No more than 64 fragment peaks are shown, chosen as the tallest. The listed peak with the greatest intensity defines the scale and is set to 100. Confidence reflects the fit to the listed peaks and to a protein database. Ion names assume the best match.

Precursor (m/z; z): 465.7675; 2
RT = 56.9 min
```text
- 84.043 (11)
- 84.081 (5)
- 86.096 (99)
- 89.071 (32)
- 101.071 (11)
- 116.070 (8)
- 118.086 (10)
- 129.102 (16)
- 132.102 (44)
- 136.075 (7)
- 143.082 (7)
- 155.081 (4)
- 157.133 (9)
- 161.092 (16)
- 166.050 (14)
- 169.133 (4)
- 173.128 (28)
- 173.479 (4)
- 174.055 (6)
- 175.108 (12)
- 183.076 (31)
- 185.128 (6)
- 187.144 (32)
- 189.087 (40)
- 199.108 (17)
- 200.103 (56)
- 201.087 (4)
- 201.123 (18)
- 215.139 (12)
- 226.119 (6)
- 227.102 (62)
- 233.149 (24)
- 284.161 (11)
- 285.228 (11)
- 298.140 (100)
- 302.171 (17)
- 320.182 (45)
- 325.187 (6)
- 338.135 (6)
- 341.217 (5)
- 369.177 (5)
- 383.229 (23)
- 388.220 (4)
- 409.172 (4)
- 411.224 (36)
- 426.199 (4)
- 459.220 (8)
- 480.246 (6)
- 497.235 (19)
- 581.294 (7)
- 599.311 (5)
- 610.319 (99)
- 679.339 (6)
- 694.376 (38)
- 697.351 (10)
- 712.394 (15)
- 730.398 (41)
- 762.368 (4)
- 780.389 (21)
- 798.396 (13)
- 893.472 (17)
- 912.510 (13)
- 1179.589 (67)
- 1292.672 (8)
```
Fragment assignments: 118.09 (y1), 175.11 (y2), 388.22 (y4), 201.12 (b2), 599.31 (y6-H2O), 712.39 (y7-H2O), 173.13 (a2), 84.04 (imm. Q-NH3), 86.10 (imm. L/I), 101.07 (imm. Q)
Best hit: TVITQVNGV [70%]
Neutral mass: 929.520 Da

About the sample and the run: Organism(s): Homo sapiens. Enzyme field: none; sample not digested. Tandem mass spectra were obtained on Orbitrap Fusion.